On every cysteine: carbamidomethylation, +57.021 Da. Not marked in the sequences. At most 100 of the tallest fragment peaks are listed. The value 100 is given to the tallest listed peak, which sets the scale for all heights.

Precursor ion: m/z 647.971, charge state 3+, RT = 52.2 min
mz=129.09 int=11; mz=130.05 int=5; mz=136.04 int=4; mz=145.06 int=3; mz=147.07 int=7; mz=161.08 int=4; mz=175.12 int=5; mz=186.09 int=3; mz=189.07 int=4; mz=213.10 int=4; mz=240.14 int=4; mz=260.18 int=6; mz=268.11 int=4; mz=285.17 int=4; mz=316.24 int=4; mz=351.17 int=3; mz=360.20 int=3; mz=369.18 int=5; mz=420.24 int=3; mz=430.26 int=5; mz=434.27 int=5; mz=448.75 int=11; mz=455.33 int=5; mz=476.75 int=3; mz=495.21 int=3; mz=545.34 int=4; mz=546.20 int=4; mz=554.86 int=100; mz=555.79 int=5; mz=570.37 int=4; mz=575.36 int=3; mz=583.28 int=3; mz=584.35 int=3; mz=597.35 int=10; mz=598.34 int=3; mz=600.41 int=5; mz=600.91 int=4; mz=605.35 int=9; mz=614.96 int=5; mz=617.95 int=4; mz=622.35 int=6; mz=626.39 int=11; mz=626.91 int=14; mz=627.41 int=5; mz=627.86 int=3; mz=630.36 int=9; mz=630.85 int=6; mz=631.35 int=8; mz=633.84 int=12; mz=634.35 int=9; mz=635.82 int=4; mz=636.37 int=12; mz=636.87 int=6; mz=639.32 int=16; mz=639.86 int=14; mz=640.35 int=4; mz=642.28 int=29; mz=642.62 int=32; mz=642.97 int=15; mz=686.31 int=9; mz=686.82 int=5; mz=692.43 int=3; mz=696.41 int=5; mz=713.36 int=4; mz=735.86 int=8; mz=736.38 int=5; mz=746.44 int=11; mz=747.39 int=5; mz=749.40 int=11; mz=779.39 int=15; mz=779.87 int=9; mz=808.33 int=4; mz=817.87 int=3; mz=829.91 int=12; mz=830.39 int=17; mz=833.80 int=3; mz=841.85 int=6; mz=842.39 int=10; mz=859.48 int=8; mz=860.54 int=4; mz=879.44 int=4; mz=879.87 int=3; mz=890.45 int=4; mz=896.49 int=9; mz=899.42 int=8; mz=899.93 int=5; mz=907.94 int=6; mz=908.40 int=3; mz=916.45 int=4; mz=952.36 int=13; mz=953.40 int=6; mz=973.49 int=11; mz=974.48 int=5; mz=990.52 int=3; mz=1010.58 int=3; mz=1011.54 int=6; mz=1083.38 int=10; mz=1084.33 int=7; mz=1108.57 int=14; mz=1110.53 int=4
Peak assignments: [(129.09, "y1-H2O"), (136.04, "imm Y"), (145.06, "b1"), (147.07, "y1"), (260.18, "y2"), (642.28, "precursor-H2O+++"), (746.44, "y6"), (747.39, "y6 M+1"), (808.33, "b6"), (859.48, "y7"), (860.54, "y7 M+1"), (899.42, "y15++"), (952.36, "b8"), (953.40, "b8 M+1"), (973.49, "y8-NH3"), (974.48, "y8-NH3 M+1"), (990.52, "y8"), (1083.38, "b9"), (1084.33, "b9 M+1")]
ID: (+43.01)-TYDRDNSGMIDKNELK
Conf.: 0.90
Other candidates: none in contention
Modifications: carbamylation on the N-terminus | Formula: C79H128N24O31S | Calculated mass: 1940.8898 Da | Share of listed intensity explained: 20% | Backbone bonds with an ion: 7 of 15 | Protein: Programmed cell death protein 6 (PDCD6, O75340) | Taxon: Homo sapiens | Measured neutral mass: 1940.891 Da | Residues whose order the peaks leave open: Y2-N6, S7-G8, D11-E14

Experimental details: The sample was sourced from Homo sapiens. Digestion enzyme: trypsin. Instrument used: Orbitrap Fusion Lumos. Fragmentation used: HCD. Fragment tolerance: 0.5 m/z.